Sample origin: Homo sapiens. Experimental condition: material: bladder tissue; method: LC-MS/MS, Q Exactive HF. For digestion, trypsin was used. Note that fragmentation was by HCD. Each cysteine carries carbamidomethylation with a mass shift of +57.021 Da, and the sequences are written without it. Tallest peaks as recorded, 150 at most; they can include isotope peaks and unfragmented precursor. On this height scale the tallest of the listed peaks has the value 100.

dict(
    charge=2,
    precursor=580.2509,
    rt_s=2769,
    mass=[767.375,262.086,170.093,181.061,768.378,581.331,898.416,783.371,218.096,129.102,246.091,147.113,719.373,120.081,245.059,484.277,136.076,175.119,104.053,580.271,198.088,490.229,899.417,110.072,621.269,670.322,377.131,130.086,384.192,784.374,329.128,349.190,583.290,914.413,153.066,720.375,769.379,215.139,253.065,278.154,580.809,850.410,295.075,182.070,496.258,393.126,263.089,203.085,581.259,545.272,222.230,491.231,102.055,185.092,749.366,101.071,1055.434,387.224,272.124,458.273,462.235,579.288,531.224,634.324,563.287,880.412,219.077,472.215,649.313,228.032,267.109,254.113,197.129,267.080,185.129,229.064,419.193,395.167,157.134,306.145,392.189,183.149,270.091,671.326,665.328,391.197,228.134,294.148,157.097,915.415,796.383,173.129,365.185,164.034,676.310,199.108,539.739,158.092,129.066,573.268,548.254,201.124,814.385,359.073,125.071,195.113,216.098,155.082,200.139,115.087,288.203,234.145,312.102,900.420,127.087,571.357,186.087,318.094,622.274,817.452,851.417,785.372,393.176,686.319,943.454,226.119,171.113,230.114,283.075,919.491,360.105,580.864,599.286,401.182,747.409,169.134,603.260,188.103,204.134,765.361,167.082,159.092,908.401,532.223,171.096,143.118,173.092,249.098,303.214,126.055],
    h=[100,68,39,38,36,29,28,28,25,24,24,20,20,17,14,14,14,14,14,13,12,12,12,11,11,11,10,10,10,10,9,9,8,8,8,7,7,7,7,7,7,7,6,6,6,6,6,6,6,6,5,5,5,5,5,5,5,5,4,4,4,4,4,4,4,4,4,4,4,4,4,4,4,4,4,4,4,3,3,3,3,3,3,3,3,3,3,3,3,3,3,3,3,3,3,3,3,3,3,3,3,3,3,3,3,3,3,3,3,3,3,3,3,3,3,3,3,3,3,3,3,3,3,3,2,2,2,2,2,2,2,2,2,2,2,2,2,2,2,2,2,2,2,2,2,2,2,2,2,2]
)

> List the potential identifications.
NM(ox)MPSSFAMK
Confidence: 0.98

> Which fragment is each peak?
767.375 -> y7, 262.086 -> b2, 768.378 -> y7 M+1, 898.416 -> y8, 129.102 -> y1-H2O, 147.113 -> y1, 120.081 -> immonium F, 245.059 -> b2-NH3, 104.053 -> immonium M, 198.088 -> b2-CH4SO, 490.229 -> int. PSSFA, 899.417 -> y8 M+1, 621.269 -> int. PSSFAM, 670.322 -> y6, 130.086 -> y1-NH3, 384.192 -> y7²⁺, 329.128 -> b3-CH4SO, 349.190 -> y3, 583.290 -> y5, 769.379 -> y7 M+2, 278.154 -> y2, 496.258 -> y4, 393.126 -> b3, 263.089 -> b2 M+1, 491.231 -> int. PSSFA M+1, 749.366 -> y7-H2O, 272.124 -> int. PSS, 880.412 -> y8-H2O, 254.113 -> int. PSS-H2O, 419.193 -> int. PSSF, 306.145 -> int. SFA, 671.326 -> y6 M+1, 548.254 -> prec-CH4SO²⁺, 900.420 -> y8 M+2, 622.274 -> int. PSSFAM M+1, 393.176 -> int. SSFA

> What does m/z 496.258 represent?
Identity of m/z 496.258: y4 - the last 4 residues (FAMK), charge 1+.

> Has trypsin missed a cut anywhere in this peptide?
No, none.